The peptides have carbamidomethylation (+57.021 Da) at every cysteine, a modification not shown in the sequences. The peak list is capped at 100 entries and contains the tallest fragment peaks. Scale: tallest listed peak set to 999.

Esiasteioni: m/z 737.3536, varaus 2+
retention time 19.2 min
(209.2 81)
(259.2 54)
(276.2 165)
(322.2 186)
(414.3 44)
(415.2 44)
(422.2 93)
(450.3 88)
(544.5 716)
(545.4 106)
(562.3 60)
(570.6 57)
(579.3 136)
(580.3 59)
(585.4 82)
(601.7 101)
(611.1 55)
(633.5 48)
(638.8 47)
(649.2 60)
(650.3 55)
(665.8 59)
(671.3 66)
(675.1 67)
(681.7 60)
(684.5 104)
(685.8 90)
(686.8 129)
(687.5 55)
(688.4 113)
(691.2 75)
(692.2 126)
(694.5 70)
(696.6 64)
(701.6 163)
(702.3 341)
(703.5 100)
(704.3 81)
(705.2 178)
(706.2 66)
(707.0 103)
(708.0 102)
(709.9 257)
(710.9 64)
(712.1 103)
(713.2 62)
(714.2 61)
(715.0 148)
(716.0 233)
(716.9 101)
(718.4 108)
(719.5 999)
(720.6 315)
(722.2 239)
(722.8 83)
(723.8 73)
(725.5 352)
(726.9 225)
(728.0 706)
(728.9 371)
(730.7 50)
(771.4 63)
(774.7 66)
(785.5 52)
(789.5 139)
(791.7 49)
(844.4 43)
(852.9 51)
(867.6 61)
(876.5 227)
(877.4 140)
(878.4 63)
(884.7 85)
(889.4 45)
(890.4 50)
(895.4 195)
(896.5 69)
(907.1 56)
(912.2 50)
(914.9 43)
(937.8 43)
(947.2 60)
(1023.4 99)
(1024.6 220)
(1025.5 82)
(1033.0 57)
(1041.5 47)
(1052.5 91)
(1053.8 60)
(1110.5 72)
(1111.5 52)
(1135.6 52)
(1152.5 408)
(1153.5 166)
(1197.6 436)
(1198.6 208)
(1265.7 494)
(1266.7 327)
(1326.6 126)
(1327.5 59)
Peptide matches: {"AHIQEYFYTSSK": "very strong"}
Theoretical neutral mass: 1472.6936 Da; Precursor mass error: -0.6 ppm; Bond coverage: 7 of 11; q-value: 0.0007; Protein match: C-C motif chemokine 5 (CCL5, Q8MKD0); Protein positions: 45-56; Species: Equus caballus; Neutral mass: 1472.693 Da; Order not fixed by the main ion series: Y6-F7, T9-K12
Matched peaks: 209.2: b2, 322.2: b3, 422.2: y4, 450.3: b4, 562.3: b5-17, 579.3: b5, 580.3: b5 13C, 585.4: y5, 633.5: y10(2+), 702.3: y11(2+), 728.0: prec-18(2+), 889.4: b7, 895.4: y7, 896.5: y7 13C, 1024.6: y8, 1025.5: y8 13C, 1052.5: b8, 1152.5: y9, 1265.7: y10, 1266.7: y10 13C

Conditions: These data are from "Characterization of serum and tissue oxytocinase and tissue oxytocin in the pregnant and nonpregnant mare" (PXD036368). Biological source: Equus caballus. Cleavage enzyme: trypsin. The data come from Orbitrap Fusion. Fragments were measured at unit resolution, so match them within 0.5 m/z.